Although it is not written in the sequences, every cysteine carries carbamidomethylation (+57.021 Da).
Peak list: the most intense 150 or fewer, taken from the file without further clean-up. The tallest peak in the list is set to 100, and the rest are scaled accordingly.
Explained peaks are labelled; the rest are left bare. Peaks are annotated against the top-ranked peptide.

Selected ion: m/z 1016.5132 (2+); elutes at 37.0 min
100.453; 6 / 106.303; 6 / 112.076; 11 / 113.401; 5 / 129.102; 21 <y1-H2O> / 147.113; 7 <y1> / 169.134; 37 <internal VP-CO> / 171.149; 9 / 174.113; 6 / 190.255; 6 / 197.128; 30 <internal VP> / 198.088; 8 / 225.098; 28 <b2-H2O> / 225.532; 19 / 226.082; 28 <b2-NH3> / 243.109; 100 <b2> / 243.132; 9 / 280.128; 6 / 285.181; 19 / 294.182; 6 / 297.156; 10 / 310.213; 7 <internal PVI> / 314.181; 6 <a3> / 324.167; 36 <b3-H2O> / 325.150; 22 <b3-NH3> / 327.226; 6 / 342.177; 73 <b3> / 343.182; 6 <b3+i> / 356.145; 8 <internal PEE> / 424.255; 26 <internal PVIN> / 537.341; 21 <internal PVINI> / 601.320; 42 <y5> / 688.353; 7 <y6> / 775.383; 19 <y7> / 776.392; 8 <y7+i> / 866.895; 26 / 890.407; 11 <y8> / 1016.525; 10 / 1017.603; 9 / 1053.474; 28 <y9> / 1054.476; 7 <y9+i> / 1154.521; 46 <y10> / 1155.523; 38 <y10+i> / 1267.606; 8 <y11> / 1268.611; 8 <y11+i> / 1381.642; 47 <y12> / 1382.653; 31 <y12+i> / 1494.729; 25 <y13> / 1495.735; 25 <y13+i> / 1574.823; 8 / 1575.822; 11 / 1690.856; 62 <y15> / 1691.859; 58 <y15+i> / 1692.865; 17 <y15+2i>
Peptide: QNVPVINITYDSSPEEVK - very strong, 99%
Formula: C89H142N22O32; Calculated monoisotopic mass: 2031.0161 Da; Precursor mass error: -2.1 ppm; Bonds covered: 12 of 17; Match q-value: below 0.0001; Protein: Epidermal growth factor receptor kinase substrate 8 (Eps8, Q08509); Location: 713-730; Species: Mus musculus; Order taken from the database: Q1-N2, P4-V5, P14-V17

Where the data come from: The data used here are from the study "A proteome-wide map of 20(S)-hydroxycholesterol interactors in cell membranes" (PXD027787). Species: Mus musculus. Sample details: strain: NIH3T3; material: cell lysate; extract: biotinylated 20(S)-hydroxycholesterol probe pulldown. Digested with trypsin. How were the ions fragmented? By HCD.